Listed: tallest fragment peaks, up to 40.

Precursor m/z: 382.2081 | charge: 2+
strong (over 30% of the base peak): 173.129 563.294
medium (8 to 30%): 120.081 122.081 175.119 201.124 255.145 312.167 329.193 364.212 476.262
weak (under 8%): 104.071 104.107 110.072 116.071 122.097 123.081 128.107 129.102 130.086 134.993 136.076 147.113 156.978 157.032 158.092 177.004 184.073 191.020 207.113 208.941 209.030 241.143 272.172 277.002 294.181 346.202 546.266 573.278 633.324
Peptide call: SLSFGPR
Estimated confidence: 99%
Error: -1.0 ppm
Bond coverage: 5 of 6
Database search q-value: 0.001
Order taken from the database: S1-L2
Interpreted peaks: imm(F) at 120.081, y1-NH3 at 158.092, a2 at 173.129, y1 at 175.119, b2 at 201.124, y2-NH3 at 255.145, y2 at 272.172, y3-NH3 at 312.167, y3 at 329.193, y4 at 476.262, y5-NH3 at 546.266, y5 at 563.294

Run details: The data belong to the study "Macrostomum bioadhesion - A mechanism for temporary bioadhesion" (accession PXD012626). The sample originates from Macrostomum lignano. Recorded for this sample: strain: DV1. The proteins had been digested by trypsin. Spectra from Q Exactive, fragmentation method HCD.